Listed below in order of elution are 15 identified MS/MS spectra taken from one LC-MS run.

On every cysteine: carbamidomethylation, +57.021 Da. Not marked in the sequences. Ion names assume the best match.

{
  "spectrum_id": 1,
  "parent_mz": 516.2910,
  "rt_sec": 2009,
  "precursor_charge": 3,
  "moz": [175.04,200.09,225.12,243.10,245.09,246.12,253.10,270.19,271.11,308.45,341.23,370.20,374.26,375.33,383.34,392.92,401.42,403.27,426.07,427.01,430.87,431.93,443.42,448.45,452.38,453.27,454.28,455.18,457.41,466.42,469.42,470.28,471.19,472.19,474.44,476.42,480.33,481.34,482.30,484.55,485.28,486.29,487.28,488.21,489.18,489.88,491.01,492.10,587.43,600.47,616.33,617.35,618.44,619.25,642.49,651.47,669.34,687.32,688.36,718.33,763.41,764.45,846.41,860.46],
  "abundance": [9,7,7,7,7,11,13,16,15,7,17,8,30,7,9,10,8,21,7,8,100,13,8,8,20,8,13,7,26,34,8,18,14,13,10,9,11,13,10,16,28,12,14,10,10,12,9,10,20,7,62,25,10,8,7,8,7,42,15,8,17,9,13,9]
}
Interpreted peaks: {"175.04": "y1", "246.12": "y2", "374.26": "y3", "616.33": "y5", "763.41": "y6", "860.46": "y7", "430.87": "y7++", "474.44": "y8++", "370.20": "b3", "600.47": "b5", "392.92": "b7++", "466.42": "b8++", "587.43": "b10++", "651.47": "b11++", "485.28": "y4-H2O", "481.34": "b4-H2O", "669.34": "b6-H2O", "457.41": "b8-H2O++", "642.49": "b11-H2O++", "687.32": "b6 or b12++", "375.33": "y3 13C", "486.29": "y4-H2O 13C", "617.35": "y5 13C", "764.45": "y6 13C"}
Candidate: KKLETSPFIEQAR - 0.99
Modifications: none
Chemical formula: C69H115N19O21
Calculated monoisotopic mass: 1545.8515 Da
Error: -0.2 ppm
Bonds covered: 8 of 12
Order not shown by the fragments: K1-L3, E4-T5, I9-E10

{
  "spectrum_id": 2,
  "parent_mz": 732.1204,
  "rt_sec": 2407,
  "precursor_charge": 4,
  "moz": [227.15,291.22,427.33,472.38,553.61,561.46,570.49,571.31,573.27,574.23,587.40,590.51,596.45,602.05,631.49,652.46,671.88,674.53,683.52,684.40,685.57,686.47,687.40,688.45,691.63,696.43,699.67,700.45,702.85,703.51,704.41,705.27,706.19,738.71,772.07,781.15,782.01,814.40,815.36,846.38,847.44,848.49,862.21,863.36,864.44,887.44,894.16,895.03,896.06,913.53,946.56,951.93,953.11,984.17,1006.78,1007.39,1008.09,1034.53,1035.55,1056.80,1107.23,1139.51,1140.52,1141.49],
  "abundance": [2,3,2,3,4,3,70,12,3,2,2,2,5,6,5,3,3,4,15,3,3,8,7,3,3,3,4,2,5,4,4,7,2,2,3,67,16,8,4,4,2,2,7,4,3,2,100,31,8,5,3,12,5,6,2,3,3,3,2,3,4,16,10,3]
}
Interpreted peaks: {"814.40": "y7", "913.53": "y8", "1139.51": "y10", "570.49": "y10++", "683.52": "y12++", "1034.53": "y19++", "781.15": "b14++", "894.16": "b16++", "1107.23": "b20++", "227.15": "y2-NH3", "587.40": "b5-H2O", "815.36": "y7 13C", "1140.52": "y10 13C"}
Candidate: HQILIRPGSAETEQPEPEVTPDQEPK - 0.90
Modifications: none
Chemical formula: C126H201N35O45
Calculated monoisotopic mass: 2924.4516 Da
Error: +0.3 ppm
Bonds covered: 6 of 25
From protein: RNA-binding protein (TCDM_02118, V5BX42)
Protein's organism: Trypanosoma cruzi
Order not shown by the fragments: H1-P7, G8-Q14, P15-E16, P17-E18, P21-K26

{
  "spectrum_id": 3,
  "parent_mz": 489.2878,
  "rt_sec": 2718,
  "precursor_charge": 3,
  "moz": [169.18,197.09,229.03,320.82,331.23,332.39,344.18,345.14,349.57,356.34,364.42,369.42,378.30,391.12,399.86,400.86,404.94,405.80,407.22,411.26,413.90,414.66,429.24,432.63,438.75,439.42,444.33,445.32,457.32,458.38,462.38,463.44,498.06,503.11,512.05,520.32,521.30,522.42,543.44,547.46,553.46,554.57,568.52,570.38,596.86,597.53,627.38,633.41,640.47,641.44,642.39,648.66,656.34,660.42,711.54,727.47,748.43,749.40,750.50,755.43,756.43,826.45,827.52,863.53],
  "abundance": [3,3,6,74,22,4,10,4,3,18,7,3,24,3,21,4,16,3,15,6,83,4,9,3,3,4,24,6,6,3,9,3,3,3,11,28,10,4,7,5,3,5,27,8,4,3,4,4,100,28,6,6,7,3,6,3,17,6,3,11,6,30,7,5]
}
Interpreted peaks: {"331.23": "y3", "444.33": "y4", "543.44": "y5", "640.47": "y6", "320.82": "y6++", "711.54": "y7", "356.34": "y7++", "656.34": "b5", "755.43": "b6", "378.30": "b6++", "826.45": "b7", "413.90": "b7++", "462.38": "b8++", "512.05": "b9++", "568.52": "b10++", "596.86": "b11++", "404.94": "b7-H2O++", "445.32": "y4 13C", "641.44": "y6 13C", "756.43": "b6 13C", "827.52": "b7 13C"}
Candidate: QRLEEVAPVLGVR - 0.99
Modifications: none
Chemical formula: C64H112N20O19
Calculated monoisotopic mass: 1464.8413 Da
Error: +0.2 ppm
Bonds covered: 7 of 12
From protein: Splicing factor TSR1 (TCDM_01758, V5B896)
Protein's organism: Trypanosoma cruzi
Order not shown by the fragments: Q1-E5, V12-R13

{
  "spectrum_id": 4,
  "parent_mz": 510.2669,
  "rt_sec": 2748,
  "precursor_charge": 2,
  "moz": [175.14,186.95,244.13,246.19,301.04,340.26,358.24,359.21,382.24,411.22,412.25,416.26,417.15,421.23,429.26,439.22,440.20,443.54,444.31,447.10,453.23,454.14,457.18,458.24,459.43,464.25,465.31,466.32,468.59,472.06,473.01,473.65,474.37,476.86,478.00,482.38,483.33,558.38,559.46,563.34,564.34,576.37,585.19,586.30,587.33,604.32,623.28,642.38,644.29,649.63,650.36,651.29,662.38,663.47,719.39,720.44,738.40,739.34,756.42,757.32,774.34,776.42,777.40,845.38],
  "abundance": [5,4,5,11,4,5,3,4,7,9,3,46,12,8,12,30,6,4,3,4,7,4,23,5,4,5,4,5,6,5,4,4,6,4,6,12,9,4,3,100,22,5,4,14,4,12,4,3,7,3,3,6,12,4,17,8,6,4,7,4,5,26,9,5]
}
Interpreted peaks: {"175.14": "y1", "246.19": "y2", "359.21": "y3", "416.26": "y4", "563.34": "y5", "662.38": "y6", "719.39": "y7", "776.42": "y8", "244.13": "b3", "301.04": "b4", "358.24": "b5", "457.18": "b6", "604.32": "b7", "774.34": "b9", "845.38": "b10", "439.22": "b6-H2O", "586.30": "b7-H2O", "756.42": "b9-H2O", "417.15": "y4 13C", "440.20": "b6-H2O 13C", "458.24": "b6 13C", "564.34": "y5 13C", "587.33": "b7-H2O 13C", "663.47": "y6 13C", "720.44": "y7 13C", "757.32": "b9-H2O 13C", "777.40": "y8 13C"}
Candidate: GGEGGVFGLAR - 0.99
Modifications: none
Chemical formula: C44H70N14O14
Calculated monoisotopic mass: 1018.5196 Da
Error: -0.3 ppm
Bonds covered: 8 of 10
From protein: RNA helicase (TCDM_06568, V5BGF4)
Protein's organism: Trypanosoma cruzi
Order not shown by the fragments: G1-E3

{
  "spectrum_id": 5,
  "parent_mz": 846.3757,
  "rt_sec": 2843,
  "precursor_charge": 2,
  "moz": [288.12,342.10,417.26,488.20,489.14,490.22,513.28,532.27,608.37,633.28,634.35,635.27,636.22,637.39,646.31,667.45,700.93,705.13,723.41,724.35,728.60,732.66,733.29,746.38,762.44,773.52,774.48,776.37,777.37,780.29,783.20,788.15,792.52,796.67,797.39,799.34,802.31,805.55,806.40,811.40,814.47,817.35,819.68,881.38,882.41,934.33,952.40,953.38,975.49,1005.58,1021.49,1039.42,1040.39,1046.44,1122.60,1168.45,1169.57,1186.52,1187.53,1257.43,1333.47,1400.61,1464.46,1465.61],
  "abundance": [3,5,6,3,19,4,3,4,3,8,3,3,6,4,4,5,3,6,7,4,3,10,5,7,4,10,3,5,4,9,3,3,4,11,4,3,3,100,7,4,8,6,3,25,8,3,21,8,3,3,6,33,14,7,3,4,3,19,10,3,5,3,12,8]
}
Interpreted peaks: {"288.12": "y2", "417.26": "y3", "532.27": "y4", "633.28": "y5", "780.29": "y6", "881.38": "y7", "952.40": "y8", "1039.42": "y9", "1186.52": "y10", "1333.47": "y11", "667.45": "y11++", "1464.46": "y12", "732.66": "y12++", "811.40": "b7", "934.33": "y8-H2O", "1021.49": "y9-H2O", "1168.45": "y10-H2O", "773.52": "y13-H2O++", "342.10": "b3-NH3", "488.20": "b4-H2O", "489.14": "b4-NH3", "635.27": "b5-H2O", "636.22": "b5-NH3", "1257.43": "b11-H2O", "490.22": "b4-NH3 13C", "634.35": "y5 13C", "882.41": "y7 13C", "953.38": "y8 13C", "1040.39": "y9 13C", "1187.53": "y10 13C", "1465.61": "y12 13C"}
Candidate: QVMM[Oxidation]FSATM[Oxidation]TDELR - 0.98
Modifications: oxidation on M4 and oxidation on M9
Chemical formula: C69H114N18O25S3
Calculated monoisotopic mass: 1690.7365 Da
Error: +0.2 ppm
Bonds covered: 11 of 13
From protein: RNA helicase (TCDM_04204, V5B1V6)
Protein's organism: Trypanosoma cruzi
Order not shown by the fragments: Q1-V2, L13-R14

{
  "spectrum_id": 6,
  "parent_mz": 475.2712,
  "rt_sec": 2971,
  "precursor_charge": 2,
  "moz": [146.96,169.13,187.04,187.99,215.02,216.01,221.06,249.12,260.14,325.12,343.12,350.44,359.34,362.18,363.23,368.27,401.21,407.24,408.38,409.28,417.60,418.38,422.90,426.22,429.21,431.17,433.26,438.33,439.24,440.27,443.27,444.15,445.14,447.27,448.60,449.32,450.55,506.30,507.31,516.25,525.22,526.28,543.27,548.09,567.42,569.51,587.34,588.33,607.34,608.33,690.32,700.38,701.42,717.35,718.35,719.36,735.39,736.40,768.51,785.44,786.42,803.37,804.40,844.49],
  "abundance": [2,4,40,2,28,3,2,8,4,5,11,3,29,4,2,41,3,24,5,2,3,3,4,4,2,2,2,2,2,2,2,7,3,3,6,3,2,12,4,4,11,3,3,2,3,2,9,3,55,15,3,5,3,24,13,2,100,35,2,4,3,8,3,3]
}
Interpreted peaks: {"260.14": "y2", "407.24": "y3", "506.30": "y4", "607.34": "y5", "735.39": "y6", "368.27": "y6++", "215.02": "b2", "343.12": "b3", "444.15": "b4", "543.27": "b5", "690.32": "b6", "803.37": "b7", "717.35": "y6-H2O", "359.34": "y6-H2O++", "325.12": "b3-H2O", "426.22": "b4-H2O", "525.22": "b5-H2O", "785.44": "b7-H2O", "187.04": "a2", "408.38": "y3 13C", "445.14": "b4 13C", "507.31": "y4 13C", "608.33": "y5 13C", "736.40": "y6 13C", "804.40": "b7 13C"}
Candidate: DVQTVFLK - 0.99
Modifications: none
Chemical formula: C44H72N10O13
Calculated monoisotopic mass: 948.5280 Da
Error: -0.2 ppm
Bonds covered: 6 of 7
From protein: RNA helicase (TCDM_04204, V5B1V6)
Protein's organism: Trypanosoma cruzi
Order not shown by the fragments: D1-V2

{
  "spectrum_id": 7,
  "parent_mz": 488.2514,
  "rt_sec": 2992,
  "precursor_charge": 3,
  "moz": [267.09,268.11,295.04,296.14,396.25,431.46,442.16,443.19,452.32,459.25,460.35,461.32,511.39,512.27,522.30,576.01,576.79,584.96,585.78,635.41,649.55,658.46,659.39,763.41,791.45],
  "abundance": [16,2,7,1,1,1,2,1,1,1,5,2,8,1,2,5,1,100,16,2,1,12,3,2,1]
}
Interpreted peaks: {"511.39": "y9++", "584.96": "y10++", "658.46": "y11++", "295.04": "b2", "576.01": "y10-H2O++", "267.09": "a2"}
Candidate: FFFTEGVISCKK - 0.99
Modifications: only the fixed ones
Chemical formula: C69H103N15O18S
Calculated monoisotopic mass: 1461.7326 Da
Error: -0.2 ppm
Bonds covered: 3 of 11
Order not shown by the fragments: T4-K12

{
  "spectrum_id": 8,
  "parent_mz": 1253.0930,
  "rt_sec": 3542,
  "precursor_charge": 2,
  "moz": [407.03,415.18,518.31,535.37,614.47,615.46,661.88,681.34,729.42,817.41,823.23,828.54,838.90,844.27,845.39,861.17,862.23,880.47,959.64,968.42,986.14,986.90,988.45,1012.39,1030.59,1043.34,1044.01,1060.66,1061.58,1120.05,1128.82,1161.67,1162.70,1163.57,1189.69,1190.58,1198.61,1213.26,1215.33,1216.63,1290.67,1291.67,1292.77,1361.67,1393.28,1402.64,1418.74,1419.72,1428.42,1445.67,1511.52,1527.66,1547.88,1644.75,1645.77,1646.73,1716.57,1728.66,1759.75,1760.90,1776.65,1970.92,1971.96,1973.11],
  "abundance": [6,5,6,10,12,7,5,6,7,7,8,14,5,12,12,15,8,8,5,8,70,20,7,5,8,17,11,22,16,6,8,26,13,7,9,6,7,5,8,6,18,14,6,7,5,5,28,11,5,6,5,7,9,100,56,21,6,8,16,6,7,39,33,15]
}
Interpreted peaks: {"614.47": "y6", "828.54": "y8", "959.64": "y9", "1060.66": "y10", "1161.67": "y11", "1290.67": "y12", "1361.67": "y13", "681.34": "y13++", "1418.74": "y14", "1547.88": "y15", "1644.75": "y16", "823.23": "y16++", "880.47": "y17++", "1970.92": "y19", "986.14": "y19++", "1043.34": "y20++", "535.37": "b5", "861.17": "b8", "1445.67": "b14", "1776.65": "b17", "518.31": "b5-NH3", "844.27": "b8-NH3", "1198.61": "b12-NH3", "1759.75": "y17 or b17-NH3", "862.23": "b8 13C", "1061.58": "y10 13C", "1162.70": "y11 13C", "1291.67": "y12 13C", "1419.72": "y14 13C", "1645.77": "y16 13C", "1971.96": "y19 13C"}
Candidate: SYGINPNDPEGAETTMVDVSALPK - 0.99
Modifications: none
Chemical formula: C107H169N27O40S
Calculated monoisotopic mass: 2504.1741 Da
Error: -1.1 ppm
Bonds covered: 14 of 23
From protein: Chorein N-terminal domain-containing protein (TCDM_08064, V5BHK6)
Protein's organism: Trypanosoma cruzi
Order not shown by the fragments: S1-I4, P6-N7, V19-K24

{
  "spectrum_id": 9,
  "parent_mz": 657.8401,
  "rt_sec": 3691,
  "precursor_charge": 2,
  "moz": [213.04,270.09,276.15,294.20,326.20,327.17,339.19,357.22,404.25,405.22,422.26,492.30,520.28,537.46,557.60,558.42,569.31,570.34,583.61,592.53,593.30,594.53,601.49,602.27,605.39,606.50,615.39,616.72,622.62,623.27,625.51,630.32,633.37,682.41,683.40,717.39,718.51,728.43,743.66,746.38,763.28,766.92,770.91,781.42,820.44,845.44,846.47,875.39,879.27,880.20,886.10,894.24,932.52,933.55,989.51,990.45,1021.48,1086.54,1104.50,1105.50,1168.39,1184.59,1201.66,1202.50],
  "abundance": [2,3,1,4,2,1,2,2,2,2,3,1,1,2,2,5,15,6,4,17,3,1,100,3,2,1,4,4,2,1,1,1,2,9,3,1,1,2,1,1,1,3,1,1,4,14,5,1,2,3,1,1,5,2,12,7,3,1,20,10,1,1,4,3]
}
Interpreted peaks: {"294.20": "y2", "422.26": "y3", "569.31": "y4", "682.41": "y5", "845.44": "y6", "932.52": "y7", "989.51": "y8", "1104.50": "y9", "1201.66": "y10", "601.49": "y10++", "633.37": "b6", "1021.48": "b9", "405.22": "y3-NH3", "592.53": "y10-H2O++", "615.39": "b6-H2O", "728.43": "b7-H2O", "570.34": "y4 13C", "683.40": "y5 13C", "846.47": "y6 13C", "933.55": "y7 13C", "990.45": "y8 13C", "1105.50": "y9 13C", "1202.50": "y10 13C"}
Candidate: LPDGSYLFQFK - 0.99
Modifications: none
Chemical formula: C64H91N13O17
Calculated monoisotopic mass: 1313.6656 Da
Error: +0.0 ppm
Bonds covered: 9 of 10
From protein: Aminoglycoside phosphotransferase domain-containing protein (TCDM_08893, V5BFW1)
Protein's organism: Trypanosoma cruzi
Order not shown by the fragments: F10-K11

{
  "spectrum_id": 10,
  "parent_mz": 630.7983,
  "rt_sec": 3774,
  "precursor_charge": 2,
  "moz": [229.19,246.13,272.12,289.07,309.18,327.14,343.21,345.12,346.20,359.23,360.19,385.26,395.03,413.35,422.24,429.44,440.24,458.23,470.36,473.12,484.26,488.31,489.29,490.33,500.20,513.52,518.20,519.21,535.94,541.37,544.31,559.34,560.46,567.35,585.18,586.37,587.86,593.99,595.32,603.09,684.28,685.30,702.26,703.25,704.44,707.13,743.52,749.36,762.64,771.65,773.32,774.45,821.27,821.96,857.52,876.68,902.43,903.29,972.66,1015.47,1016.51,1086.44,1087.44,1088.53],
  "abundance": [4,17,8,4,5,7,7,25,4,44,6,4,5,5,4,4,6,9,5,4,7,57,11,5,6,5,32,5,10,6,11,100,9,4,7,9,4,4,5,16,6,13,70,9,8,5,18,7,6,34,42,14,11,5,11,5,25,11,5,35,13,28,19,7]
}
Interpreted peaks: {"246.13": "y2", "359.23": "y3", "488.31": "y4", "559.34": "y5", "743.52": "y7", "857.52": "y8", "429.44": "y8++", "972.66": "y9", "544.31": "y10++", "289.07": "b2", "518.20": "b4", "702.26": "b6", "773.32": "b7", "902.43": "b8", "1015.47": "b9", "1086.44": "b10", "229.19": "y2-NH3", "470.36": "y4-H2O", "541.37": "y5-H2O", "500.20": "b4-H2O", "684.28": "b6-H2O", "685.30": "b6-NH3", "360.19": "y3 13C", "489.29": "y4 13C", "519.21": "b4 13C", "560.46": "y5 13C", "703.25": "b6 13C", "774.45": "b7 13C", "903.29": "b8 13C", "1016.51": "b9 13C", "1087.44": "b10 13C"}
Candidate: [Acetyl]-MDDNLAAEIAR - 0.99
Modifications: acetylation on the N-terminus
Chemical formula: C51H85N15O20S
Calculated monoisotopic mass: 1259.5816 Da
Error: +0.4 ppm
Bonds covered: 9 of 10
Order not shown by the fragments: L5-A6

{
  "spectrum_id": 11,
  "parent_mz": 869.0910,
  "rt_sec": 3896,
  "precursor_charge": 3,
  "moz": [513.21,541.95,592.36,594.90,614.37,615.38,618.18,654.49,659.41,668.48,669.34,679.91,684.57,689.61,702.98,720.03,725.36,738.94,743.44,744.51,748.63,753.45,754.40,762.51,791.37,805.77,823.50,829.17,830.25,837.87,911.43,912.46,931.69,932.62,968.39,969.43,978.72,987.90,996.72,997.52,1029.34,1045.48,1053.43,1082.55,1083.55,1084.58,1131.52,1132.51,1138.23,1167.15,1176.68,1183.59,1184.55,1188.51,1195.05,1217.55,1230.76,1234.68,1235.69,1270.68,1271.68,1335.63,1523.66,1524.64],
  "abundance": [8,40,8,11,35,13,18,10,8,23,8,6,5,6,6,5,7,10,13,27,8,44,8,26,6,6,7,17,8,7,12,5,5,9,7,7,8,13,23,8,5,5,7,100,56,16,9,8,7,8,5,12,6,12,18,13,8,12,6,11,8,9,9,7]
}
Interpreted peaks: {"614.37": "y5", "743.44": "y6", "1082.55": "y9", "541.95": "y9++", "1183.59": "y10", "1270.68": "y11", "513.21": "b4", "911.43": "b8", "968.39": "b9", "1131.52": "b10", "1188.51": "b11", "594.90": "b11++", "1335.63": "b12", "668.48": "b12++", "1523.66": "b14", "762.51": "b14++", "996.72": "b18++", "1045.48": "b19++", "1138.23": "b20++", "1195.05": "b21++", "659.41": "b12-H2O++", "702.98": "b13-H2O++", "753.45": "b14-H2O++", "615.38": "y5 13C", "912.46": "b8 13C", "1083.55": "y9 13C", "1132.51": "b10 13C", "1184.55": "y10 13C", "1271.68": "y11 13C", "1524.64": "b14 13C"}
Candidate: VHFEPDSVGYGFSTPELEPWLAK - 0.99
Modifications: none
Chemical formula: C123H173N27O36
Calculated monoisotopic mass: 2604.2537 Da
Error: -1.0 ppm
Bonds covered: 13 of 22
From protein: Peptidase M20/M25/M40 (TCDM_06069, V5BHA2)
Protein's organism: Trypanosoma cruzi
Order not shown by the fragments: V1-E4, P5-V8, P15-L17, A22-K23

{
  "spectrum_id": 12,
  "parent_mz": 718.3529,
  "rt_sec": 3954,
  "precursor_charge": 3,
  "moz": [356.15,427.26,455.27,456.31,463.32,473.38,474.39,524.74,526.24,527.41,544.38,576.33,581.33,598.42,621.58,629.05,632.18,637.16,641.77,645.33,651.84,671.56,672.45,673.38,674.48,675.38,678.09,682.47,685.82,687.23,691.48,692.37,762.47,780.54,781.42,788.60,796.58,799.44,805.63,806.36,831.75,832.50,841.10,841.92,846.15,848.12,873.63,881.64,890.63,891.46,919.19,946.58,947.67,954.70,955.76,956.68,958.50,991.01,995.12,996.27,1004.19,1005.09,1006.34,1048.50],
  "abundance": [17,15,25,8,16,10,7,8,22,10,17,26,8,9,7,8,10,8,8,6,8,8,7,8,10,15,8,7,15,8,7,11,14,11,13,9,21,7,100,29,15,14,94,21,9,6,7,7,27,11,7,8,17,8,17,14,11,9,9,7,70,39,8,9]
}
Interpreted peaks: {"463.32": "y4", "576.33": "y5", "675.38": "y6", "762.47": "y7", "947.67": "y9", "1048.50": "y10", "524.74": "y10++", "598.42": "y11++", "692.37": "y13++", "805.63": "y15++", "841.10": "y16++", "473.38": "b4", "544.38": "b5", "958.50": "b9", "846.15": "b16++", "954.70": "b18++", "1004.19": "b19++", "873.63": "y8-NH3", "881.64": "y17-H2O++", "356.15": "b3-H2O", "455.27": "b4-H2O", "799.44": "a8", "890.63": "y8 or y17++", "456.31": "b4-H2O 13C"}
Candidate: ELMVAPEGMFTGQSVLCGVK - 0.99
Modifications: only the fixed ones
Chemical formula: C93H153N23O29S3
Calculated monoisotopic mass: 2152.0367 Da
Error: +0.1 ppm
Bonds covered: 12 of 19
Order not shown by the fragments: E1-V4, P6-E7, G8-M9, G12-Q13, C17-G18

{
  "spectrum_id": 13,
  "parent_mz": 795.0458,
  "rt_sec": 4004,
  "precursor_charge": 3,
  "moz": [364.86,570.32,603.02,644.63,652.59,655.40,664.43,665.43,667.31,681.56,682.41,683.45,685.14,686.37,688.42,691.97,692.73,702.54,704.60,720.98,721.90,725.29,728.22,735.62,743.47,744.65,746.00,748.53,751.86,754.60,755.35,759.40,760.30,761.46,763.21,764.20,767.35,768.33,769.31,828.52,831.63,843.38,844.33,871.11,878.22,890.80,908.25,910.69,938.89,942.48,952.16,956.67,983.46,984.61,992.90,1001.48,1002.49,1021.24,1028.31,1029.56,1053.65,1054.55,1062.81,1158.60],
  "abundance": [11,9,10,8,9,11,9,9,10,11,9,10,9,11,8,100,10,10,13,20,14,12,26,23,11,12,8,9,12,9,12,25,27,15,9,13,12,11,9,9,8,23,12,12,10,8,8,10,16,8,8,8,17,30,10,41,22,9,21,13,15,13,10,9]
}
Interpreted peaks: {"728.22": "y7", "843.38": "y8", "942.48": "y9", "691.97": "y13++", "748.53": "y14++", "1053.65": "y20++", "1001.48": "b9", "828.52": "b15++", "1028.31": "b19++", "983.46": "b9-H2O or b18-H2O++", "844.33": "y8 13C", "1002.49": "b9 13C"}
Candidate: NYPDIDIGLPEDVVDPCAAPGR - 0.90
Modifications: only the fixed ones
Chemical formula: C103H159N27O36S
Calculated monoisotopic mass: 2382.1162 Da
Error: -0.3 ppm
Bonds covered: 7 of 21
From protein: ZFP family member (TCDM_02840, V5BKY3)
Protein's organism: Trypanosoma cruzi
Order not shown by the fragments: N1-Y2, P3-G8, P10-V13, P16-A19, P20-R22

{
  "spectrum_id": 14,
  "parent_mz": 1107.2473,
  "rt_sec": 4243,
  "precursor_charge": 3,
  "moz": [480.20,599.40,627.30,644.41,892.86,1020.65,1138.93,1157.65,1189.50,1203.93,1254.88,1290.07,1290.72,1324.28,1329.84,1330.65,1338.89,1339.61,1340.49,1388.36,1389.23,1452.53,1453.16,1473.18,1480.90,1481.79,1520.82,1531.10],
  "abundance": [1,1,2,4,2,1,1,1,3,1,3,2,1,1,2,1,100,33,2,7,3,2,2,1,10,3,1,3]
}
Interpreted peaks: {"1189.50": "y20++", "1254.88": "y21++", "1338.89": "y23++", "1388.36": "y24++", "1452.53": "y25++", "1480.90": "y26++", "644.41": "b6", "1329.84": "y23-H2O++"}
Candidate: LFVGQVPAMTTEEQLRPVFEPYGELLEVK - 0.90
Modifications: none
Chemical formula: C153H239N35O45S
Calculated monoisotopic mass: 3318.7210 Da
Error: -0.3 ppm
Bonds covered: 6 of 28
From protein: RNA-binding protein (TCDM_02352, V5BM16)
Protein's organism: Trypanosoma cruzi
Order not shown by the fragments: L1-V3, P7-A8, T10-K29

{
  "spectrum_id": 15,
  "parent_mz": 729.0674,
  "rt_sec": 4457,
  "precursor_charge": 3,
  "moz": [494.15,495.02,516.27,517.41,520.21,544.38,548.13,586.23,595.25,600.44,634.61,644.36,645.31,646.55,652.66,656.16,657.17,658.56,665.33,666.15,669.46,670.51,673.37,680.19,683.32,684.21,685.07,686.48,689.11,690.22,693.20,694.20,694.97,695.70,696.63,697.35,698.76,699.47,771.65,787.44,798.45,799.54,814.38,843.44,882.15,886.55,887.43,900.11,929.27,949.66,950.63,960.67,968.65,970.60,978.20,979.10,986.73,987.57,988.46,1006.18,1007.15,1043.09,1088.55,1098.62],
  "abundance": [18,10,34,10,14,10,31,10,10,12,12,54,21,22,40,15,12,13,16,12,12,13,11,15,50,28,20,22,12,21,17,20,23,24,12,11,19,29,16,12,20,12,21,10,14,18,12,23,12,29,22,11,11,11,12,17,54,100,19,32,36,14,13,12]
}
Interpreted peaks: {"516.27": "y4", "644.36": "y5", "814.38": "y7", "544.38": "y10++", "882.15": "y16++", "699.47": "b6", "798.45": "b7", "1098.62": "b10", "600.44": "b11++", "686.48": "b13++", "771.65": "b15++", "949.66": "b18++", "1006.18": "b19++", "986.73": "y9 or y18++", "517.41": "y4 13C", "645.31": "y5 13C", "799.54": "b7 13C"}
Candidate: IVPIFEVSNVTGDGIQDLIR - 0.90
Modifications: none
Chemical formula: C98H161N25O31
Calculated monoisotopic mass: 2184.1790 Da
Error: +0.6 ppm
Bonds covered: 10 of 19
From protein: GTP-binding elongation factor Tu family (TCDM_07197, V5BF52)
Protein's organism: Trypanosoma cruzi
Order not shown by the fragments: I1-I4, F5-E6, S8-V10, G12-D13, G14-I15, D17-L18

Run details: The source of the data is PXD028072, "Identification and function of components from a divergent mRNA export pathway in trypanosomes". In terms of species, the sample is from Trypanosoma cruzi Dm28c. Conditions of this sample: strain: Dm28c; treatment: pull-down bait TcSub2. The sample was digested using trypsin. Spectra were acquired on LTQ Orbitrap XL ETD. Fragment m/z values are accurate only to about 0.5.